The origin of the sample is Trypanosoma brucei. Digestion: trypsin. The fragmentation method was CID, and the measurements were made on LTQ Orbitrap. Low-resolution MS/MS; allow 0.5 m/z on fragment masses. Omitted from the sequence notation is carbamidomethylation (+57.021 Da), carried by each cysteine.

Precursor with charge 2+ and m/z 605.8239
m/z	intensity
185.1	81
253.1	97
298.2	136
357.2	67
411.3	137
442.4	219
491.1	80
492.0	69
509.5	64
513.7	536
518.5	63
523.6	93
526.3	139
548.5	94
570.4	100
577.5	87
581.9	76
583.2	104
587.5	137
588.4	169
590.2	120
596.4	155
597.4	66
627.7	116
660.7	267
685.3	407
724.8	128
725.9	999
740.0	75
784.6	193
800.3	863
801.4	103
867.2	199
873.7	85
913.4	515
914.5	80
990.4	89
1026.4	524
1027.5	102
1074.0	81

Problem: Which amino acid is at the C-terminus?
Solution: K = lysine.

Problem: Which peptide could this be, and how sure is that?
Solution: AIILDPDYYK (99%)

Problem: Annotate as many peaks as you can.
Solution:
800.3,y6
513.7,y8^2
1026.4,y8
913.4,y7
685.3,y5
588.4,y4
526.3,b5
411.3,b4
298.2,b3
801.4,y6 isotope
1027.5,y8 isotope
570.4,y9^2
185.1,b2
914.5,y7 isotope

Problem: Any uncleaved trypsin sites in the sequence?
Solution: Missed cleavages: none.

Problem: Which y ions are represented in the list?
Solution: y4, y5, y6, y7, y8 and y9.

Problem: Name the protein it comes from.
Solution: Cns1/TTC4 wheel domain-containing protein (Tb10.26.0570, Q389K2), residues 198 to 207.